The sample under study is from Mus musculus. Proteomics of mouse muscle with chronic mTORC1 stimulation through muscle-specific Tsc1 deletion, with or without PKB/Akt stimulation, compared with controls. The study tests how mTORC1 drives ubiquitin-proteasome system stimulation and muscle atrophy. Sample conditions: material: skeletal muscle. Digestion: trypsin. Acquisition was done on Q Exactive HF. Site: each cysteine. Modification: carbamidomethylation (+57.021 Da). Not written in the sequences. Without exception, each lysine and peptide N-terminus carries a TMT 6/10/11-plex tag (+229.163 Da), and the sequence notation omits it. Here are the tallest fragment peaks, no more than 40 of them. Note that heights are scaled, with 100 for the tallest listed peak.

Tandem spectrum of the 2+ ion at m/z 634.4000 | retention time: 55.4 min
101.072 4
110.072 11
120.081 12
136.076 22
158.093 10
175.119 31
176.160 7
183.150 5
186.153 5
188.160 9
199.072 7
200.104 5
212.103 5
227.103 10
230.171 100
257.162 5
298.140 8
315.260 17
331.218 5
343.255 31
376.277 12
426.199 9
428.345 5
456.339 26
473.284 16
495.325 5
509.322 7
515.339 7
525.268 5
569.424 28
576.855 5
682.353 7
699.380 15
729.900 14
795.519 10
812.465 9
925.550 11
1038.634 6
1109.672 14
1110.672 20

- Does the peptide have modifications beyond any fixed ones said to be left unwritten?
  No modifications to list.

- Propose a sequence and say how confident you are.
  LILPEAQVR
Confidence in the match: probable
Competing matches: n/a

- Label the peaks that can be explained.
  Q immonium = 101.072 | y1-NH3 = 158.093 | y1 = 175.119 | AQ internal = 200.104 | PE internal = 227.103 | whole tag = 230.171 | y2-NH3 = 257.162 | PEA internal = 298.140 | a1 = 315.260 | b1 = 343.255 | PEAQ internal = 426.199 | a2 = 428.345 | b2 = 456.339 | y4 = 473.284 | PEAQV internal = 525.268 | b3 = 569.424 | y6-NH3 = 682.353 | y6 = 699.380 | b5 = 795.519 | y7 = 812.465 | y8 = 925.550